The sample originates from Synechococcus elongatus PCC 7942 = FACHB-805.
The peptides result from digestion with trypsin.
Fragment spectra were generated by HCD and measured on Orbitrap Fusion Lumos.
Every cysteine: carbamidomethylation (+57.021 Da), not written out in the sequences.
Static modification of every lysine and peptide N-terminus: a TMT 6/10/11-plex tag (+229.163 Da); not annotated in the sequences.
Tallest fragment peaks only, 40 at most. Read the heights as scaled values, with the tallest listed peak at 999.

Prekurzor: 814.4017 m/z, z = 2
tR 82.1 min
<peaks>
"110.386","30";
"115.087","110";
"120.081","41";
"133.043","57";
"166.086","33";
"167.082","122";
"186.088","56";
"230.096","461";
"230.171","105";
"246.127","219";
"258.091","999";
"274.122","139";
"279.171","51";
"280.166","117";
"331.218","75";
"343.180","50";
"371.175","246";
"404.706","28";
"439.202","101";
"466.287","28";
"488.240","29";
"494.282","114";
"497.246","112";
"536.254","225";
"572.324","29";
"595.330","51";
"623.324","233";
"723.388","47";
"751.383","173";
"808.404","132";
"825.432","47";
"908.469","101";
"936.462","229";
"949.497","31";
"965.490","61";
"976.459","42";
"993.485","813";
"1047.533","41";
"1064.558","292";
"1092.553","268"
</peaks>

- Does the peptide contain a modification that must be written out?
  No modifications to list.

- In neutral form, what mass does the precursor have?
  The m/z less the proton mass (1.00728), all multiplied by 2, is 1626.789 Da.

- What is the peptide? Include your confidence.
  TYEQGQGVPCLF (0.99)

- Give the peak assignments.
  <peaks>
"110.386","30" unassigned;
"115.087","110" unassigned;
"120.081","41" imm F;
"133.043","57" imm C(cam);
"166.086","33" y1;
"167.082","122" unassigned;
"186.088","56" internal QG;
"230.096","461" internal PC-28;
"230.171","105" whole tag;
"246.127","219" internal CL-28;
"258.091","999" internal PC;
"274.122","139" internal CL;
"279.171","51" y2;
"280.166","117" unassigned;
"331.218","75" b1;
"343.180","50" unassigned;
"371.175","246" internal PCL;
"404.706","28" unassigned;
"439.202","101" y3;
"466.287","28" a2;
"488.240","29" unassigned;
"494.282","114" b2;
"497.246","112" unassigned;
"536.254","225" y4;
"572.324","29" unassigned;
"595.330","51" a3;
"623.324","233" b3;
"723.388","47" a4;
"751.383","173" b4;
"808.404","132" b5;
"825.432","47" unassigned;
"908.469","101" a6;
"936.462","229" b6;
"949.497","31" unassigned;
"965.490","61" a7;
"976.459","42" b7-17;
"993.485","813" b7;
"1047.533","41" unassigned;
"1064.558","292" a8;
"1092.553","268" b8
</peaks>

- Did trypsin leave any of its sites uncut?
  Count: 0.

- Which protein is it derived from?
  Ketol-acid reductoisomerase (NADP(+)) (ilvC, Q31MY7), residues 140 to 151; number of other genes with the same peptide: 1.

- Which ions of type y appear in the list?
  y1, y2, y3 and y4.